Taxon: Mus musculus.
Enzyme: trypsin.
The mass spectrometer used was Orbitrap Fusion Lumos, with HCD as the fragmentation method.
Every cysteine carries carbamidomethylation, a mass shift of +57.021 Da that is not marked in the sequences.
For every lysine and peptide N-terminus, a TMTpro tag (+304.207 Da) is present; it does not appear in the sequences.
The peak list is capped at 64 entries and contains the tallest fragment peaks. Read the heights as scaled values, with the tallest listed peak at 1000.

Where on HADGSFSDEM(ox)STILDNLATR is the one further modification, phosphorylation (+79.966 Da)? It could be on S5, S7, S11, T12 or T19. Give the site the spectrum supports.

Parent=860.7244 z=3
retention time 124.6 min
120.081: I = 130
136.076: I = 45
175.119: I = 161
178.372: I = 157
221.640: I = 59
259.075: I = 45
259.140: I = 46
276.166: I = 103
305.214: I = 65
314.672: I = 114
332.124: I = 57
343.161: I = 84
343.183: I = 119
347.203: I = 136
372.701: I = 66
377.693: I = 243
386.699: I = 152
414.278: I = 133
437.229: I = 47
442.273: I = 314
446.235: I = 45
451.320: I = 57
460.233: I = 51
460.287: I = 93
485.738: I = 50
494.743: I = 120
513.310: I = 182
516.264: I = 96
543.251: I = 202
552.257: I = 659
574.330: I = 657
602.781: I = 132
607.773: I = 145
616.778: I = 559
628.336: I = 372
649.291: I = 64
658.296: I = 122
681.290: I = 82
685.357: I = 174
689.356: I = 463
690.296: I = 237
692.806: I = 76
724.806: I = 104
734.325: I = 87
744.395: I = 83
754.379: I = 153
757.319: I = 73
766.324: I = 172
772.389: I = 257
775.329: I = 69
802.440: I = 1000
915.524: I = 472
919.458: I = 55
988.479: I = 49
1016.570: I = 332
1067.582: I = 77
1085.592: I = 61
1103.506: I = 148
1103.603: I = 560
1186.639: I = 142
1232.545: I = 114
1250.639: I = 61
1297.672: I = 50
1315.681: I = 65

For b5^2 at 386.699, b5 at 772.389 and b6 at 919.458, S7 gives a match and placement on S5 gives none. The ion evidence from y10 at 1103.603 and y11 at 1250.639 matches a modified S7 and not a modification on S11. Putting the modification on S7 matches y9 at 1016.570, y10 at 1103.603 and y11 at 1250.639; putting it on T12 does not. Assigned site S7: HADGSFS(ph)DEM(ox)STILDNLATR.

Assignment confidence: 0.99
Fragment annotation: 175.119 is y1 | 276.166 is y2 | 347.203 is y3 | 460.287 is y4 | 574.330 is y5 | 689.356 is y6 | 802.440 is y7 | 915.524 is y8 | 1016.570 is y9 | 1103.603 is y10 | 1250.639 is y11 | 442.273 is b1 | 221.640 is b1^2 | 513.310 is b2 | 628.336 is b3 | 314.672 is b3^2 | 685.357 is b4 | 343.183 is b4^2 | 772.389 is b5 | 386.699 is b5^2 | 919.458 is b6 | 460.233 is b6^2 | 259.140 is y2-17 | 1085.592 is y10-18 | 1186.639 is y11-64 | 1315.681 is y12-64 | 754.379 is b5-18 | 377.693 is b5-18^2 | 988.479 is b7-98 | 494.743 is b7-98^2 | 1103.506 is b8-98 | 552.257 is b8-98^2 | 1232.545 is b9-98 | 616.778 is b9-98^2 | 690.296 is b10-98^2 | 414.278 is a1 | 744.395 is a5 | 343.161 is int(LDN) | 120.081 is Imm-F | 305.214 is tag ion